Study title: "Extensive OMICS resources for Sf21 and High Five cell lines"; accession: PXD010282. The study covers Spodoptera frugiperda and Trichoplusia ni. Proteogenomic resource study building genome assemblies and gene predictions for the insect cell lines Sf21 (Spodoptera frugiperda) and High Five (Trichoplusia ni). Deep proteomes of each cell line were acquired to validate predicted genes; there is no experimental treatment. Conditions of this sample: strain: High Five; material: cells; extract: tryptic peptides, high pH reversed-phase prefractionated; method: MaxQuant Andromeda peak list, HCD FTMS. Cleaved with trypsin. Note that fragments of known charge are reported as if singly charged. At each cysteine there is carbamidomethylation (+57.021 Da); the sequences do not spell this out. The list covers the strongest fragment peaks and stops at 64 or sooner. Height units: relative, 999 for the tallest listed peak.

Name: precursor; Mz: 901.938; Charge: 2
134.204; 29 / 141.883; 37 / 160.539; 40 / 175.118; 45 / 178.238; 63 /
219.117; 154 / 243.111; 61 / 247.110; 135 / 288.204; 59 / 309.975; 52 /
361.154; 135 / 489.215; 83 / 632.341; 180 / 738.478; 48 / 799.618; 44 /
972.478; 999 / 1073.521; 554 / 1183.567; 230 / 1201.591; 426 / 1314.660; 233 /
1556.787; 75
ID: M[+15.9949]VNQLQTPQDSQELR
Reliability: secure
Chemical formula: C73H123N23O28S
Share of listed intensity explained: 92%
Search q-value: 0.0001
Protein: Syntaxin-7 (LOC113505867, A0A7E5WVJ2)
Species: Trichoplusia ni
Fragment annotation: y1 at 175.12, a2 at 219.12, internal-NQ at 243.11, b2 at 247.11, y2 at 288.20, b3 at 361.15, b4 at 489.22, y5 at 632.34, y8 at 972.48, y9 at 1073.52, y10-H2O at 1183.57, y10 at 1201.59, y11 at 1314.66, y13 at 1556.79